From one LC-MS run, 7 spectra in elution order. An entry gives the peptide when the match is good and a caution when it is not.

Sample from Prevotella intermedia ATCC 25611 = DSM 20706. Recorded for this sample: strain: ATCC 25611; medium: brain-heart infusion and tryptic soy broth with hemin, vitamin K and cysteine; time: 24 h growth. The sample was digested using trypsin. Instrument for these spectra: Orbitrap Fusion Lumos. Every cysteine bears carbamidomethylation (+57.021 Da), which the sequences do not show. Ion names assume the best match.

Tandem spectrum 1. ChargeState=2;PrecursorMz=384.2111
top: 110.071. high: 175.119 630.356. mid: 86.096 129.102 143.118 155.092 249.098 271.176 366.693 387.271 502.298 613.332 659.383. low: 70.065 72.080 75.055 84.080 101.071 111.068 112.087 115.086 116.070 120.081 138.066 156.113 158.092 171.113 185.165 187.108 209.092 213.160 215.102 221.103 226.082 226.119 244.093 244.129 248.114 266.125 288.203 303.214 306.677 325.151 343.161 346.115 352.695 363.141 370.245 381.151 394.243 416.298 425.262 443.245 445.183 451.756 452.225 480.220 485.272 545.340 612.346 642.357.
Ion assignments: none
Sequences that fit: unassigned
Observed mass: 766.408 Da

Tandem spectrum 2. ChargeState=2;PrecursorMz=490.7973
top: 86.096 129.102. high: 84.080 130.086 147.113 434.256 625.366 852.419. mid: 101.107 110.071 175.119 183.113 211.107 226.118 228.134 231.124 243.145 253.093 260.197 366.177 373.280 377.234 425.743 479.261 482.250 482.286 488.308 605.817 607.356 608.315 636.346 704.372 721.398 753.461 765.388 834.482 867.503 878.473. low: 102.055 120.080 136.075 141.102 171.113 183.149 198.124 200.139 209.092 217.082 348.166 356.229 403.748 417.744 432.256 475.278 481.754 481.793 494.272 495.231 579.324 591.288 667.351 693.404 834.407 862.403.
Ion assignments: y1-H2O (129.102); immonium L/I (86.096); immonium K-NH3 (84.080); y1 (147.113); y5 (625.366); y7^2 (434.256); y1-NH3 (130.086); y6 (753.461); b6 (721.398); y7 (867.503); b5 (608.315); int(HDLL) (479.261); y4 (488.308); y5-H2O (607.356); immonium H (110.071); int(HDL) (366.177); y2 (260.197); y7-NH3^2 (425.743); y3 (373.280); int(HD) (253.093); b2 (228.134); immonium K (101.107); b7 (834.482); int(NK) (243.145); b2-NH3 (211.107); b6-NH3 (704.372); p-NH3^2 (482.286); y6^2 (377.234); b4-H2O (475.278); a2 (200.139); b5-NH3 (591.288); p-H2O^2 (481.793); int(KHDL) (494.272); int(NKHD) (495.231); a6 (693.404); b7^2 (417.744); b3 (356.229)
Sequences that fit:
1) INKHDLLK (confidence 0.99)
Precursor error: -1.4 ppm
Observed mass: 979.580 Da
Peptide ends: one end was not made by the enzyme

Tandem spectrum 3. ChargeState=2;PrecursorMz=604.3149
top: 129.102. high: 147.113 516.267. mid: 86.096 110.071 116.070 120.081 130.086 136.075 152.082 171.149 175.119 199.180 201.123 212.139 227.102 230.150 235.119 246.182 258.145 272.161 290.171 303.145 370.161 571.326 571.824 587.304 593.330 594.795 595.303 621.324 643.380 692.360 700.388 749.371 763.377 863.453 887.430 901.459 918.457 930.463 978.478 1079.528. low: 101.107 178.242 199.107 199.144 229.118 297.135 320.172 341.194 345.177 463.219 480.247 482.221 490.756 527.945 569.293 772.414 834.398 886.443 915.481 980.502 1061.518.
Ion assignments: y1-H2O (129.102); y4 (516.267); y1 (147.113); y5 (587.304); y1-NH3 (130.086); y9 (1079.528); y8 (978.478); immonium Y (136.075); p-H2O^2 (595.303); y2-H2O (272.161); y2 (290.171); y7 (863.453); b6 (692.360); immonium L/I (86.096); y6 (700.388); b8 (918.457); int(PEE[Methyl]) (370.161); b2-H2O (212.139); b2 (230.150); a5 (593.330); int(PE) (227.102); b5 (621.324); b3 (345.177); int(PE-CO) (199.107); b9 (1061.518); int(DYIA) (463.219); a1 (101.107); y5-H2O (569.293)
Sequences that fit:
1) KTDYIAPEE[Methyl]K (confidence 0.90)
Precursor error: +1.7 ppm
Observed mass: 1206.615 Da

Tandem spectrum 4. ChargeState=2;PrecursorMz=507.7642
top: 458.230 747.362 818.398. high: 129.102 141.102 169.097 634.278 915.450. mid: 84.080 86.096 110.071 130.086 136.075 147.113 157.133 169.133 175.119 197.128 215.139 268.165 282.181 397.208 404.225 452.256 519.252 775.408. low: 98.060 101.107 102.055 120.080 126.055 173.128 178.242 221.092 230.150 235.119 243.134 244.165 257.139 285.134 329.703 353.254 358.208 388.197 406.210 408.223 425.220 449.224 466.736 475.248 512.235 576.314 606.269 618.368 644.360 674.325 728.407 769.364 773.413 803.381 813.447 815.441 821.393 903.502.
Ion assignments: y8^2 (458.230); y7 (818.398); y6 (747.362); y5 (634.278); int(PA) (169.097); int(PA-CO) (141.102); y8 (915.450); y3 (404.225); immonium L/I (86.096); y4 (519.252); a2 (169.133); b2 (197.128); y1 (175.119); b3 (268.165); int(PAI) (282.181); int(PAID) (397.208); int(PAIDD) (512.235); y8-H2O^2 (449.224)
Sequences that fit:
1) VPAIDDTQR (confidence 0.99)
Precursor error: -0.3 ppm
From protein: Isoleucine--tRNA ligase (ileS, A0AAD1BKA8)
Observed mass: 1013.514 Da
Peptide ends: one end was not made by the enzyme

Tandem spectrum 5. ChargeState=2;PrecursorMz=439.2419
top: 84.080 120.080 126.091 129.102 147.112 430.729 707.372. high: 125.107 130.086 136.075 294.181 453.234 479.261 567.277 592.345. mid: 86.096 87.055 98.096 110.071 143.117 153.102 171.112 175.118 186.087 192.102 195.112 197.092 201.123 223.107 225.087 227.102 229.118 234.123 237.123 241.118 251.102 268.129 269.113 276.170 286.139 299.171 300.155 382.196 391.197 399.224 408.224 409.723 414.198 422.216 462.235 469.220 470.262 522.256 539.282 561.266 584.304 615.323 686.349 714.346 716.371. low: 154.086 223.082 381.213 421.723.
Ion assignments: immonium K-NH3 (84.080); immonium F (120.080); y1-H2O (129.102); y1 (147.112); p-NH3^2 (430.729); y6 (707.372); b5-NH3 (567.277); y1-NH3 (130.086); y2 (294.181); y5 (592.345); y4 (479.261); b4-NH3 (453.234); y3 (408.224); immonium L/I (86.096); b1 (171.112); b3-NH3 (382.196); b2 (286.139); b2-NH3 (269.113); int(DI) (229.118); y3-NH3 (391.197); int(IAN) (299.171); int(AN) (186.087); int(DI-CO) (201.123); b3 (399.224); int(DIAN) (414.198); int(DIA) (300.155); a1 (143.117); b4 (470.262); y4-NH3 (462.235); b5 (584.304); b2-H2O (268.129); immonium N (87.055); b6-NH3 (714.346); y2-H2O (276.170); b3-H2O (381.213)
Sequences that fit:
1) [Acetyl]-KDIANFK (confidence 0.90)
Precursor error: -1.4 ppm
From protein: Large ribosomal subunit protein uL5 (rplE, A0A0H5B2S4)
Observed mass: 876.469 Da

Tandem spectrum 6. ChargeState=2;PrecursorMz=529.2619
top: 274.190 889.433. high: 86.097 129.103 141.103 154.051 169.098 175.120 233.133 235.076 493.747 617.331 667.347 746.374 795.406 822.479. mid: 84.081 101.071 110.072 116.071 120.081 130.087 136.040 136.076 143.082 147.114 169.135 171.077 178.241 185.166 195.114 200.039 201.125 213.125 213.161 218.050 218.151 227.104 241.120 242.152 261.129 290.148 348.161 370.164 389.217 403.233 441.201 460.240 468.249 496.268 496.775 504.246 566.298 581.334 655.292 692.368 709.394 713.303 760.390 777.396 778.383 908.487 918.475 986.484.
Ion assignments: y2 (274.190); y7 (889.433); y8^2 (493.747); a2 (141.103); y6 (746.374); immonium L/I (86.097); y1 (175.120); y5 (617.331); b2 (169.098); int(PE[Methyl]E) (370.164); y4 (504.246); int(PE[Methyl]ELDD) (713.303); y3 (389.217); y8 (986.484); b4 (441.201)
Sequences that fit:
1) APE[Methyl]ELDDVR (confidence 0.70)
2) APEE[Methyl]LDDVR (confidence 0.20)
The fragments leave the site open.
Observed mass: 1056.509 Da

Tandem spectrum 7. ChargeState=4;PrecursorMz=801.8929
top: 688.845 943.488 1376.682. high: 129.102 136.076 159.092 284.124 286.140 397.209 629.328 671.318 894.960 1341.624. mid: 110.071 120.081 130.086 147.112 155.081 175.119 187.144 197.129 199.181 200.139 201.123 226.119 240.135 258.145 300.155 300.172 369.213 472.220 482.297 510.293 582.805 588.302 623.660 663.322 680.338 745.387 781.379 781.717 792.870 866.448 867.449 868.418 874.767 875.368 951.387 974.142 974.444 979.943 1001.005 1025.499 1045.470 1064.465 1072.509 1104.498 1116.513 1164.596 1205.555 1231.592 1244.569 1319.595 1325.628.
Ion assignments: y12^2 (688.845); y17^2 (943.488); y12 (1376.682); y1-H2O (129.102); int(PGEL) (397.209); y16^2 (894.960); y17^3 (629.328); immonium Y (136.076); immonium W (159.092); int(PGE) (284.124); b3 (286.140); y13^2 (745.387); int(PG) (155.081); y1 (147.112); b11 (1319.595); b4 (472.220); a3 (258.145); y15^2 (866.448); y2-NH3 (201.123); b9 (1104.498); int(PGELI) (510.293); y1-NH3 (130.086); int(IW) (300.172); int(GEL) (300.155); b10 (1205.555); y2-H2O (200.139)
Sequences that fit:
1) DGIWLEKM[Oxidation]DTNPGELIPEEYRKP[Oxidation]GEGAK (confidence 0.35)
2) other (confidence 0.65)
Observed mass: 3203.542 Da